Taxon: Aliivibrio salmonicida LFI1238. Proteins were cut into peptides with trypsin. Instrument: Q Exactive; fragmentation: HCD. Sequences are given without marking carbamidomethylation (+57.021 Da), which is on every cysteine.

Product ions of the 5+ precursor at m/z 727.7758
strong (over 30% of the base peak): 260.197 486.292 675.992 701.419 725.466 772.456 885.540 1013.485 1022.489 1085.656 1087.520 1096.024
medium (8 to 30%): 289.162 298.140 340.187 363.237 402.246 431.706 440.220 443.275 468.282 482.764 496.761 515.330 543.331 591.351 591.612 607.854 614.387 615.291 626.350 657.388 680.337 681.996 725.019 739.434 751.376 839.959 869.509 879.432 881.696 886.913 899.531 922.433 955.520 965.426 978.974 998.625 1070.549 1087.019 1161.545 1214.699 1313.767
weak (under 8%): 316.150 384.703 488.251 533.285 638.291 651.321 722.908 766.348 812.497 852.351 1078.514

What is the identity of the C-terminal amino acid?
It is lysine (K).

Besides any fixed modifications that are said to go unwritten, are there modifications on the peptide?
Nope.

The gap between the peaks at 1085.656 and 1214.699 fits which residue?
The spacing of 129.043 matches glutamate (E), whose residue mass is 129.043.

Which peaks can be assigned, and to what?
260.197 (y2), 298.140 (int. VES-H2O), 316.150 (int. VES), 340.187 (int. PEL), 431.706 (b8-NH3(2+)), 440.220 (b8(2+)), 443.275 (y8(2+)), 468.282 (y4-H2O), 486.292 (y4), 488.251 (b9-NH3(2+)), 496.761 (b9(2+)), 533.285 (b5-H2O), 543.331 (y10(2+)), 591.612 (b17(3+)), 607.854 (y11(2+)), 614.387 (y5), 615.291 (b18(3+)), 657.388 (y12(2+)), 680.337 (b6), 681.996 (b20(3+)), 701.419 (y6), 722.908 (y13(2+)), 751.376 (b7), 772.456 (y7), 839.959 (y15(2+)), 879.432 (b8), 885.540 (y8), 886.913 (b17(2+)), 922.433 (b18(2+)), 978.974 (b19(2+)), 998.625 (y9), 1013.485 (b20-H2O(2+)), 1022.489 (b20(2+)), 1085.656 (y10), 1087.019 (b21-H2O(2+)), 1087.520 (b21-NH3(2+)), 1096.024 (b21(2+)), 1161.545 (b22(2+)), 1214.699 (y11), 1313.767 (y12)

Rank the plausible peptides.
LDGKHEAQLGEGAAHEEALSFMVESILASKPELK
Estimated probability: 99%
Other candidates: none in contention